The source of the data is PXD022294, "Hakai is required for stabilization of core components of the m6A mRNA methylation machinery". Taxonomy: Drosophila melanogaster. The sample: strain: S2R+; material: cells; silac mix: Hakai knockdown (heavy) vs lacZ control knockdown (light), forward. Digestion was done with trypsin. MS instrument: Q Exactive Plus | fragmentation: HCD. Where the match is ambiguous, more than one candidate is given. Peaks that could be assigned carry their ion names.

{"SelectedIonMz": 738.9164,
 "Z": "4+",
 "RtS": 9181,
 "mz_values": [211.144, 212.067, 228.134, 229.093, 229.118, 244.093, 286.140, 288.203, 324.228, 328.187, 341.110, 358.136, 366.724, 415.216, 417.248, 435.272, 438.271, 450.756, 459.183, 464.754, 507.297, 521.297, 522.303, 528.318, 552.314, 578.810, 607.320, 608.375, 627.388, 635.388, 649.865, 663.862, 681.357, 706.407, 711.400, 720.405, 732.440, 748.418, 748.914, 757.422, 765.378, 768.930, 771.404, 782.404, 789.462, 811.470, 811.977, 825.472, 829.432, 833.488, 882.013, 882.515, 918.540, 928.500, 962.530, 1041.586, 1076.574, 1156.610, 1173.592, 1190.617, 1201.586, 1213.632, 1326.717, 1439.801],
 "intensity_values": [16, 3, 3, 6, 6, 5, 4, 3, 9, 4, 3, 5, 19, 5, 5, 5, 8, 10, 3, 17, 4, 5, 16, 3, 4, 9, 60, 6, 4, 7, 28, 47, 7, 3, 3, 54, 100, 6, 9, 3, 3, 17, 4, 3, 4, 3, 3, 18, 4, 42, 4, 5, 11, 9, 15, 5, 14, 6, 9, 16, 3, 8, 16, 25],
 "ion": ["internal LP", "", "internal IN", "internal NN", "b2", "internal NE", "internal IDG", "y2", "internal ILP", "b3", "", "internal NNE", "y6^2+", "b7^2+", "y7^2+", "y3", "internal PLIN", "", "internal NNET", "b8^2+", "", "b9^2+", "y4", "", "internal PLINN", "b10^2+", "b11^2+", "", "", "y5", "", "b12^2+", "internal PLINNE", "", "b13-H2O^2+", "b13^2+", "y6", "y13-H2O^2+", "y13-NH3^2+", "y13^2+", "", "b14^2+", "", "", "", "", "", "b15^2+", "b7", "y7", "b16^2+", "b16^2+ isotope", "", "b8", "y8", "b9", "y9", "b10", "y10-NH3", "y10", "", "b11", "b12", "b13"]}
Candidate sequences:
1. DIVIHHNVIDGILPLINNETPLSFLR (prob. 99%)
Elemental formula: C135H218N36O38 | Calculated mass: 2951.6233 Da | Matched intensity: 87% | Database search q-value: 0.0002 | Residues the ladder does not order: D1-I2, I4-N7, L25-R26